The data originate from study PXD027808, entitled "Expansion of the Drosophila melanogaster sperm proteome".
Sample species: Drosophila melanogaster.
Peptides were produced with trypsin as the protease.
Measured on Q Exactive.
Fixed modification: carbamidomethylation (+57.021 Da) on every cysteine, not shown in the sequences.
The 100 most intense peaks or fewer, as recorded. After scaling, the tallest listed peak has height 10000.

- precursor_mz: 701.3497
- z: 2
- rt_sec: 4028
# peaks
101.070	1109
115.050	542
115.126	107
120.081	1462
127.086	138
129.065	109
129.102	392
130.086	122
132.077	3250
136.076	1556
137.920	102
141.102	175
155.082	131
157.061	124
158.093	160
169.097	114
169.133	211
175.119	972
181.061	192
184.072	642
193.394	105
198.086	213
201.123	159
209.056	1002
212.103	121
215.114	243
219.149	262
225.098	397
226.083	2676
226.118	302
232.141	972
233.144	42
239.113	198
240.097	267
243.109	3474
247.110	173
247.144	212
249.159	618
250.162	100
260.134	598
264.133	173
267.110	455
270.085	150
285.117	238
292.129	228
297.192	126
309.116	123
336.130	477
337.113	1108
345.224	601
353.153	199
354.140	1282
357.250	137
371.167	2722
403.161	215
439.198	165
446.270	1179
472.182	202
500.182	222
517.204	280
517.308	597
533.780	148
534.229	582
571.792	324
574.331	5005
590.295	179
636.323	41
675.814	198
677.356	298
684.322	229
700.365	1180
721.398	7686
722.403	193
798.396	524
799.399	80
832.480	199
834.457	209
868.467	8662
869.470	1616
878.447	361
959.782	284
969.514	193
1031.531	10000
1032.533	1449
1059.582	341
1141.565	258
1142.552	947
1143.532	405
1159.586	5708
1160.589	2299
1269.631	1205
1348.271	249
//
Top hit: NQQYFFGATIGR (confident, 99%)
PTMs: none; Formula: C64H92N18O18; Calculated monoisotopic mass: 1400.6837 Da; Mass error: +0.8 ppm; Share of listed intensity explained: 77%; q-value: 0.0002; Source protein: Aldose 1-epimerase (Galml1, Q8MR63); Residues: 73-84; Organism: Drosophila melanogaster; Neutral mass: 1400.685 Da; Residues the ladder does not order: N1-Q2
Peak labels:
| m/z | ion |
|---|---|
| 1031.53 | y9 |
| 868.47 | y8 |
| 721.40 | y7 |
| 1159.59 | y10 |
| 574.33 | y6 |
| 243.11 | b2 |
| 371.17 | b3 |
| 226.08 | b2-NH3 |
| 1160.59 | y10 iso1 |
| 869.47 | y8 iso1 |
| 136.08 | immonium Y |
| 120.08 | immonium F |
| 1032.53 | y9 iso1 |
| 354.14 | b3-NH3 |
| 1269.63 | y11-H2O |
| 446.27 | y4 |
| 101.07 | immonium Q |
| 175.12 | y1 |
| 232.14 | y2 |
| 1142.55 | y10-NH3 |
| 345.22 | y3 |
| 517.31 | y5 |
| 534.23 | b4 |
| 225.10 | b2-H2O |
| 517.20 | b4-NH3 |
| 215.11 | a2 |
| 292.13 | int(QY) |
| 353.15 | b3-H2O |
| 722.40 | y7 iso1 |
| 264.13 | int(QY-CO) |
| 439.20 | int(QYF) |
| 158.09 | y1-NH3 |
| 129.07 | int(GA) |
| 233.14 | y2 iso1 |